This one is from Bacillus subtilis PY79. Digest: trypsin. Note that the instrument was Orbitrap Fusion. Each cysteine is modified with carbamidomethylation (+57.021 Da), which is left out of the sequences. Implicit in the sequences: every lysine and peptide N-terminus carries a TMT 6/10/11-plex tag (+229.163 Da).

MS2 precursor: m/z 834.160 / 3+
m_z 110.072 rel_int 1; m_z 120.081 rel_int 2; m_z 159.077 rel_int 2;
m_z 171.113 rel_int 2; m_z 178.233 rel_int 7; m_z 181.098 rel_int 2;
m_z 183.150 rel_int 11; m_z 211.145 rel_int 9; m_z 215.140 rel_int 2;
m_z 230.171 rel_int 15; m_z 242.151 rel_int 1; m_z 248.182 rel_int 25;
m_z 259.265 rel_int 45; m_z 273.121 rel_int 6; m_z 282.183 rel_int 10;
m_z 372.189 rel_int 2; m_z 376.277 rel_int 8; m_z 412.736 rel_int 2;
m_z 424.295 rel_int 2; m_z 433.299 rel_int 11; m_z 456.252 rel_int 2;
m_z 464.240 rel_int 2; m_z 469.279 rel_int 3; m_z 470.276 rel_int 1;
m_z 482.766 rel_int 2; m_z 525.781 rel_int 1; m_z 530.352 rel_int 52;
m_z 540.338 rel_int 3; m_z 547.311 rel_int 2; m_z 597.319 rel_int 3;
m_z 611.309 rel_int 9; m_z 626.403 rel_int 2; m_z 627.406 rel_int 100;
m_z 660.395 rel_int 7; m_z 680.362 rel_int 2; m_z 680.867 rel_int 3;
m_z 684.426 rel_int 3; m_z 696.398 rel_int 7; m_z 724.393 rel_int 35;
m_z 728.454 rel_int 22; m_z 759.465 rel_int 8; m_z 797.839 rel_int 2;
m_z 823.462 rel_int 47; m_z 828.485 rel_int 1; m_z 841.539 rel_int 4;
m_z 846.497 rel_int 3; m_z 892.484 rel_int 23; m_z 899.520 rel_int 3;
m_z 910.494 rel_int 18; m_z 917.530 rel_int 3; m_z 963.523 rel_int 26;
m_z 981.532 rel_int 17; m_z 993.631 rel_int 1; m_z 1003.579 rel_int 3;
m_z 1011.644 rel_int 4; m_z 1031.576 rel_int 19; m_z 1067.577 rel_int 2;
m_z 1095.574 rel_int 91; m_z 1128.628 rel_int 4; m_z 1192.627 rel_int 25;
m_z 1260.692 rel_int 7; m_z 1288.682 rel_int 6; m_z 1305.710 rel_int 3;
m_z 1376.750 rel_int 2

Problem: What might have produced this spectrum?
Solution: SM[Oxidation]FIVSANPLALGLLTPPGK
Match confidence: 0.99

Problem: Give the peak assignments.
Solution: {"imm(F)": 120.08, "internal SA": 159.08, "internal LG": 171.11, "internal PL-CO": 183.15, "internal PL": 211.15, "internal LT": 215.14, "cleaved tag": 230.17, "internal ALG": 242.15, "internal SAN": 273.12, "internal PLA": 282.18, "internal VSAN": 372.19, "y1": 376.28, "y2": 433.30, "b2": 464.24, "y3": 530.35, "b3-CH4SO": 547.31, "b3": 611.31, "y4": 627.41, "b4-CH4SO": 660.40, "a4": 696.40, "b4": 724.39, "y5": 728.45, "b5-CH4SO": 759.47, "b5": 823.46, "precursor-NH3+++": 828.49, "y6": 841.54, "b6-CH4SO": 846.50, "b6-H2O": 892.48, "b6": 910.49, "b7-CH4SO": 917.53, "b7-H2O": 963.52, "b7": 981.53, "y8-H2O": 993.63, "y8": 1011.64, "b8-CH4SO": 1031.58, "a8": 1067.58, "b8": 1095.57, "b9-CH4SO": 1128.63, "b9": 1192.63, "b10-NH3": 1288.68, "b10": 1305.71, "b11": 1376.75}

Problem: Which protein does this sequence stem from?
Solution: Probable glycine dehydrogenase (decarboxylating) subunit 1 (gcvPA, P54376), residues 235 to 254.

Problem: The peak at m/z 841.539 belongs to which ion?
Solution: The peak at m/z 841.539 comes from y6, that is, the last 6 residues (LTPPGK), charge 1+.

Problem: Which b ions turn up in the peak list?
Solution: b2, b3, b4, b5, b6, b7, b8, b9, b10 and b11.

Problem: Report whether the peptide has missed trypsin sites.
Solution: No missed sites.